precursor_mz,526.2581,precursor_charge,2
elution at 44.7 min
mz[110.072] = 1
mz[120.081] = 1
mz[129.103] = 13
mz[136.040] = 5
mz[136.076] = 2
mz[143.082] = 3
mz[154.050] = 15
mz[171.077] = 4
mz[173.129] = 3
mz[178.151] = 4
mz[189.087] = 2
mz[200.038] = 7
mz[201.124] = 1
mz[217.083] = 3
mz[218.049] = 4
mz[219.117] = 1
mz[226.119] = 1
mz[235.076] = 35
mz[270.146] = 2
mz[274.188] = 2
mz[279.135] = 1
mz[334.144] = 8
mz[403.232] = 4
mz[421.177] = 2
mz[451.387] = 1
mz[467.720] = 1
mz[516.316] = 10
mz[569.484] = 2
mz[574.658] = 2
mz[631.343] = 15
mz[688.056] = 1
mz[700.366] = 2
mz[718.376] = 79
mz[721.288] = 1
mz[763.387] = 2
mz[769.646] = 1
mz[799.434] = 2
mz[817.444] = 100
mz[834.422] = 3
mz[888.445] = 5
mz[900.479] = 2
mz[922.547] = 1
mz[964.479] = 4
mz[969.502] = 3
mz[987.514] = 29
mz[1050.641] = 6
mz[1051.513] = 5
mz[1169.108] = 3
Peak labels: 274.188 is y2 +RV, 403.232 is y3 +E, 516.316 is y4 +I, 631.343 is y5 +D, 718.376 is y6 +S, 817.444 is y7 +V, 964.479 is y8 +M[Oxidation], 235.076 is b2 +SM[Oxidation], 334.144 is b3 +V, 421.177 is b4 +S, 467.720 is b8²⁺, 700.366 is y6-H2O, 799.434 is y7-H2O, 900.479 is y8-CH4SO, 171.077 is b2-CH4SO, 270.146 is b3-CH4SO, 1051.513 is prec
Interpretation: SM[Oxidation]VSDIERV (secure)
PTMs: oxidation on M2 | Share of listed intensity explained: 68% | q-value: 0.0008 | Source protein: DNA-binding protein RFX6 (RFX6, Q8HWS3) | Species: Homo sapiens | Residues whose order the peaks leave open: none

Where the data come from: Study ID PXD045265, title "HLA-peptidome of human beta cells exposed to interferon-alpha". The sample comes from Homo sapiens. Recorded for this sample: strain: ECN90 beta-cell line; material: pancreatic beta cells; treatment: interferon-alpha; fraction: even HPLC fractions pool. Proteolytic digestion was not part of the sample preparation. Data were collected on Q Exactive HF.